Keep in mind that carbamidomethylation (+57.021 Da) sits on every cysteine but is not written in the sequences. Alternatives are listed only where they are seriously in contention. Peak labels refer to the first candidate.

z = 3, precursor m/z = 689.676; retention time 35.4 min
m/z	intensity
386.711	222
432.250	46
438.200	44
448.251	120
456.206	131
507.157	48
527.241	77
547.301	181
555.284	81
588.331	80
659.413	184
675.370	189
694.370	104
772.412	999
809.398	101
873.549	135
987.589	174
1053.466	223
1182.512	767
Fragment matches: 432.25 = y(4)+, 588.33 = y(6)+, 675.37 = y(7)+, 386.71 = y(8)++, 547.30 = b(5)+, 694.37 = b(6)+, 809.40 = b(7)+, 1053.47 = b(9)+, 527.24 = b(9)++, 1182.51 = b(10)+
ID: PHNVVFDEDEIPSGVDVAK
Probability: 0.99
Chemical formula: C91H139N23O32
Calculated monoisotopic mass: 2065.9956 Da
Share of listed intensity explained: 51%
Backbone bonds with an ion: 9 of 18
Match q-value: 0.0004
Protein: Plastocyanin major isoform, chloroplastic (DRT112, P42699)
Location: 104-122
Taxon: Arabidopsis thaliana
Order taken from the database: P1-V5, E8-D9, G14-V15, D16-K19

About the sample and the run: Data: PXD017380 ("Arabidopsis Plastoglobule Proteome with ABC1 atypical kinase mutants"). The sample comes from Arabidopsis thaliana. Recorded for this sample: strain: Col-0; time: 2.5 weeks growth; medium: soil, 16 hour photoperiod. Peptides were generated by digestion with trypsin. Mass spectrometer: Q Exactive.